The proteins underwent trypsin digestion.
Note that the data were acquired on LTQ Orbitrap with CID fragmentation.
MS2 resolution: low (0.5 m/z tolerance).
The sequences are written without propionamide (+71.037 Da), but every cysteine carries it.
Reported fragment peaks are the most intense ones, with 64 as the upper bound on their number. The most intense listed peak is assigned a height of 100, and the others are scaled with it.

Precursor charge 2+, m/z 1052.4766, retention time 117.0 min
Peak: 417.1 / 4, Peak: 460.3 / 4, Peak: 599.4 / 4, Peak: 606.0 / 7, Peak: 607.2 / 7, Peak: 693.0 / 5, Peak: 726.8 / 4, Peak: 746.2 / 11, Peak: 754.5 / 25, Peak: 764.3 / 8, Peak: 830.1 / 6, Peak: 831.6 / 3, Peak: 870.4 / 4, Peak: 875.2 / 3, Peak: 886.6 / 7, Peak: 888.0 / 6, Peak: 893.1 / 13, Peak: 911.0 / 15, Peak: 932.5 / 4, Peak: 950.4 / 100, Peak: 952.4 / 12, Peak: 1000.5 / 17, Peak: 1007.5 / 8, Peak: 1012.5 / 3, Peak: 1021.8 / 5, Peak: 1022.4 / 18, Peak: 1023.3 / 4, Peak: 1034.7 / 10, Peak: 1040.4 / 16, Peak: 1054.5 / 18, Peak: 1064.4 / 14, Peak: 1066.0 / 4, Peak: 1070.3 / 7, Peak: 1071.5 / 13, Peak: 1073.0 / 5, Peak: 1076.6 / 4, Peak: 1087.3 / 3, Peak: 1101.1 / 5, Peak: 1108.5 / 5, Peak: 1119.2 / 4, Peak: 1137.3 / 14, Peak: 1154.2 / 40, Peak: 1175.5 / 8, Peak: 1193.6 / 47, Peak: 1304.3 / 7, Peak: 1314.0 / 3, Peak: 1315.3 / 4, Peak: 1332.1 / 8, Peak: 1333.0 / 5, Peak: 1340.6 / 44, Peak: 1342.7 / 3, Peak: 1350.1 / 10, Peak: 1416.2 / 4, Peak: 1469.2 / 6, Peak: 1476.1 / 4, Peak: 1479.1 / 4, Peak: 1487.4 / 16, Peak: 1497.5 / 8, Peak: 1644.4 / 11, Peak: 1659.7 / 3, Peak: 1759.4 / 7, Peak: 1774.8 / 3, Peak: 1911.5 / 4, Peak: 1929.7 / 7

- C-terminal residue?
  That is arginine (R).

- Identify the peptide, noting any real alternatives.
  SIEDGDFFENPVFM[+15.9949]DGIR (firm)

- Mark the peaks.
  a(4) 417.1, y(4) 460.3, b(7)-H2O 746.2, y(6) 754.5, b(7) 764.3, y(15) 2+ 888.0, b(8)-H2O 893.1, b(8) 911.0, y(8) 950.4, y(16) 2+ 952.4, b(9)-H2O 1022.4, b(9)-H2O isotope 1023.3, b(9) 1040.4, y(9) 1064.4, b(10)-NH3 1137.3, b(10) 1154.2, y(10)-H2O 1175.5, y(10) 1193.6, y(11) 1340.6, y(12) 1487.4, b(13) 1497.5, b(14) 1644.4, y(14) 1659.7, y(15) 1774.8, b(17) 1929.7

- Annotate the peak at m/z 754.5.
  The peak at m/z 754.5 is y(6): the last 6 residues (FMDGIR), charge 1+.

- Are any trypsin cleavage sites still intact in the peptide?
  No missed cleavages.